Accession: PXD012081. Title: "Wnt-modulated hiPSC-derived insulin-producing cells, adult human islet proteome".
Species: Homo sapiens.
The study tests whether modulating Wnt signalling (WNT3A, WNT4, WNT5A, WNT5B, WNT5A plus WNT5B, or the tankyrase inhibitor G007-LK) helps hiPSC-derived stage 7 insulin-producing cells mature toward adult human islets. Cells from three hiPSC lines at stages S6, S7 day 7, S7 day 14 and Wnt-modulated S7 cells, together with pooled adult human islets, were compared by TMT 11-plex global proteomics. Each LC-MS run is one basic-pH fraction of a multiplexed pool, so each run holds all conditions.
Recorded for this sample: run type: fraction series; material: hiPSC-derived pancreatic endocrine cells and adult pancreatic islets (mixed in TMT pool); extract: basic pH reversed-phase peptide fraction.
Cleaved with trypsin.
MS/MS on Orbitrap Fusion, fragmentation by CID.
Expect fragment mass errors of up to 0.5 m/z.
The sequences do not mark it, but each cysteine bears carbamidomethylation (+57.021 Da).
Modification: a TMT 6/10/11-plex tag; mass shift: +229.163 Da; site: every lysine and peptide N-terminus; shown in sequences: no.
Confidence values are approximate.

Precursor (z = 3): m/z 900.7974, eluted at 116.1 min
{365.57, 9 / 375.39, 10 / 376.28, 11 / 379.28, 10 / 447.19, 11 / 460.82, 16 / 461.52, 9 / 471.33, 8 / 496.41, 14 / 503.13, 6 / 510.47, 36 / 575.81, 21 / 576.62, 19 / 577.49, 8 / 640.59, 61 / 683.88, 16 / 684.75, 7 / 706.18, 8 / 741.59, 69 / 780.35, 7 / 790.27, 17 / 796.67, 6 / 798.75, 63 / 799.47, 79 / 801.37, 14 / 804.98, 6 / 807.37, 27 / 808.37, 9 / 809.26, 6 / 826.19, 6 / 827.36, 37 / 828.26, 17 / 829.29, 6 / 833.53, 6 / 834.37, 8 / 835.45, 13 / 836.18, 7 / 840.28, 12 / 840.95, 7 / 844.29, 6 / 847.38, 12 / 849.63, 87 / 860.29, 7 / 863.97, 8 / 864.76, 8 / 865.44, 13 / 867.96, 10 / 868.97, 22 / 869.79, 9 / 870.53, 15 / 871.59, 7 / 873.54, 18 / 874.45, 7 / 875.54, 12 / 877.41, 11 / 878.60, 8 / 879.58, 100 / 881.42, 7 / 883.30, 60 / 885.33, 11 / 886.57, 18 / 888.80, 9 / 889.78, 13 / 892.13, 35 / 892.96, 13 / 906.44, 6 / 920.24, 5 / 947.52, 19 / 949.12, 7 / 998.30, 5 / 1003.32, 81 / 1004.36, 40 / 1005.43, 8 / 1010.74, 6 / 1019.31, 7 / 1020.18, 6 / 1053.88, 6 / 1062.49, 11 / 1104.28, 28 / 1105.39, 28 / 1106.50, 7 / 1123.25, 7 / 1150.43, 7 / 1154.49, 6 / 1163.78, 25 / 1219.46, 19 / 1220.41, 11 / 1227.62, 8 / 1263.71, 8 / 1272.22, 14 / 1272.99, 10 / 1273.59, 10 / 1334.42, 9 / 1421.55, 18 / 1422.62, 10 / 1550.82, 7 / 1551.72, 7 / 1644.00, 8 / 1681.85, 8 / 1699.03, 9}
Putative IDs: {"KGIYVMESDDTPVTESDLSR": "99%"}
Modified residues: only the fixed ones
Elemental formula: C110[13C]8H192N26[15N]2O41S
Matched intensity: 43%
Species: Homo sapiens
Neutral mass: 2699.370 Da
Interpreted peaks:
m/z 375.39: y3
m/z 379.28: b3^2
m/z 460.82: b4^2
m/z 510.47: b5^2
m/z 575.81: b6^2
m/z 640.59: b7^2
m/z 683.88: b8^2
m/z 706.18: y6
m/z 741.59: b9^2
m/z 798.75: b10^2
m/z 807.37: y7
m/z 808.37: y7 13C
m/z 849.63: b11^2
m/z 906.44: y8
m/z 947.52: b13^2
m/z 1003.32: y9
m/z 1004.36: y9 13C
m/z 1062.49: b15^2
m/z 1104.28: y10
m/z 1150.43: b6
m/z 1154.49: b17-18^2
m/z 1163.78: b17^2
m/z 1219.46: y11
m/z 1220.41: y11 13C
m/z 1263.71: b19^2
m/z 1334.42: y12
m/z 1421.55: y13
m/z 1422.62: y13 13C